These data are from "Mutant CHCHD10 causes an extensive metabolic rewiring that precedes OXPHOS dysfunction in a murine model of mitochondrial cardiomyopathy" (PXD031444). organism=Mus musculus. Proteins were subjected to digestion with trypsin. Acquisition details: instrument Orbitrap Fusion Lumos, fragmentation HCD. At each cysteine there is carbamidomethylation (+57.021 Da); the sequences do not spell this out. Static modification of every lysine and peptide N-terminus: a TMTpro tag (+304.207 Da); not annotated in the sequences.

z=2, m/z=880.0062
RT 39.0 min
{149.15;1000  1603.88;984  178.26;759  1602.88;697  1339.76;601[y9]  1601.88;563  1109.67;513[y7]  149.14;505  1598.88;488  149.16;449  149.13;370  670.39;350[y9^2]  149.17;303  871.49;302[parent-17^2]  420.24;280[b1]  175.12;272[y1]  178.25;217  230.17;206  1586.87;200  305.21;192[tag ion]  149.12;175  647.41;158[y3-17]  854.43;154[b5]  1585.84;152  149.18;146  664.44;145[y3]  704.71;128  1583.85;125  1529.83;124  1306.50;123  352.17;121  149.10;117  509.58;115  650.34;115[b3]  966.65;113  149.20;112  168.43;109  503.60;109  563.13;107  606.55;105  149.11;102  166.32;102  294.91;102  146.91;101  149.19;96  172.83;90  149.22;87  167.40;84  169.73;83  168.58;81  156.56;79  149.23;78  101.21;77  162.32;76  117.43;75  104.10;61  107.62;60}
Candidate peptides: {"DTEGFQIGKR": 0.98}
Modified residues: only the fixed ones | Molecular formula: C65[13C]14H129N17[15N]4O23 | Share of listed intensity explained: 23% | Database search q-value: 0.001 | From protein: Short/branched chain specific acyl-CoA dehydrogenase, mitochondrial (Acadsb, Q9DBL1) | Protein positions: 240-249 | Protein's organism: Mus musculus | Measured neutral mass: 1757.998 Da